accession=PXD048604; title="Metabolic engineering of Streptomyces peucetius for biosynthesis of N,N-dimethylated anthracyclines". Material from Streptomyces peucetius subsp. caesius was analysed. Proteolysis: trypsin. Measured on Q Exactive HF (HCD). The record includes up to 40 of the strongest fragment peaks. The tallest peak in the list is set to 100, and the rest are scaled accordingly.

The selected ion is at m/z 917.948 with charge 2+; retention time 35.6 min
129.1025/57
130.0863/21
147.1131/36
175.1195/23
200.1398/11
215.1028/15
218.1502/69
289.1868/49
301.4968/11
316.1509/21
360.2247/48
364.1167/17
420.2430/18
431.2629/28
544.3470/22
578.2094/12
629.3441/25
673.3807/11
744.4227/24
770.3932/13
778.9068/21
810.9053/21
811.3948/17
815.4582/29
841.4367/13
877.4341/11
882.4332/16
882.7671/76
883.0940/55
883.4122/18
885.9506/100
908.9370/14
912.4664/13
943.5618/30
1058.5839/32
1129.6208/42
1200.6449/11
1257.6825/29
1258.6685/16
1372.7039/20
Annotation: y1 (147.1131) | y2 (218.1502) | y3 (289.1868) | y4 (360.2247) | y5 (431.2629) | y6 (544.3470) | y7 (673.3807) | y8 (744.4227) | y9 (815.4582) | y10 (943.5618) | y11 (1058.5839) | y12 (1129.6208) | y13 (1200.6449) | y14 (1257.6825) | y14++ (629.3441) | y15 (1372.7039) | y17++ (810.9053) | b2 (215.1028) | b3 (316.1509) | b5 (578.2094) | y1-H2O (129.1025) | y1-NH3 (130.0863) | y2-H2O (200.1398) | prec-CH4SO++ (885.9506) | prec-H2O++ (908.9370) | int. DTM[Oxidation] (364.1167)
First choice: VDTM[Oxidation]DGAADKAAELAAAAK (99%)
Modified residues: oxidation on M4; Formula: C75H127N21O30S; Calculated monoisotopic mass: 1833.8778 Da; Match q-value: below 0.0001; Protein: Succinate--CoA ligase [ADP-forming] subunit beta (sucC, A0ABY6IA98); Position in protein: 375-393; Stretches of unproven order: V1-D2